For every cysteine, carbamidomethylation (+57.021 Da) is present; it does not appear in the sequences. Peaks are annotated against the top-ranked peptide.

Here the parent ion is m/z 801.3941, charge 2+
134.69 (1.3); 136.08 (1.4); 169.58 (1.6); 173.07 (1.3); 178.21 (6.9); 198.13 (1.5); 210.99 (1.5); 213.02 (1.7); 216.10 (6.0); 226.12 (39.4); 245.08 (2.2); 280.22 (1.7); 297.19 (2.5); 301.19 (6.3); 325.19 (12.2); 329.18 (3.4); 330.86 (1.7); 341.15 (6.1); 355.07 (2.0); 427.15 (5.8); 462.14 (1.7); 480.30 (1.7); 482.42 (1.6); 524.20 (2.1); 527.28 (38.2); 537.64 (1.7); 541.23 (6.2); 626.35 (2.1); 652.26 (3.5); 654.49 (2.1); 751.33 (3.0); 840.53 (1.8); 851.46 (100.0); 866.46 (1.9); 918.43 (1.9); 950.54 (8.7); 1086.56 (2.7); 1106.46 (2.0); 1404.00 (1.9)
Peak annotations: {"301.19": "y3 +GPK", "527.28": "y5 +PE", "626.35": "y6 +V", "851.46": "y8 +PQ", "950.54": "y9 +V", "427.15": "b4", "524.20": "b5 +P", "652.26": "b6 +Q", "751.33": "b7 +V", "198.13": "int PQ-28", "226.12": "int PQ", "245.08": "int ED", "325.19": "int PQV", "341.15": "int DPQ"}
Match: [Gln->pyro-Glu]-QAEDPQVPQVPEGPK
Estimated confidence: 99%
Formula: C70H108N18O25; Theoretical neutral mass: 1600.7733 Da; Error: +0.2 ppm; Share of listed intensity explained: 79%; Cleavages seen: 7 of 14; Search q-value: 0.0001; Protein: Probable RNA-binding protein CG14230 (LOC113495090, A0A7E5VMD2); Location: 393-407; Stretches of unproven order: Q1-D4, P8-Q9, P11-E12, G13-K15

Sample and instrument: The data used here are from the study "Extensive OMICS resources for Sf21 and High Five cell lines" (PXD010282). Species listed for the study: Spodoptera frugiperda and Trichoplusia ni. Proteins were subjected to digestion with trypsin. Where isotope peaks gave a fragment's charge, it was converted to its singly charged m/z.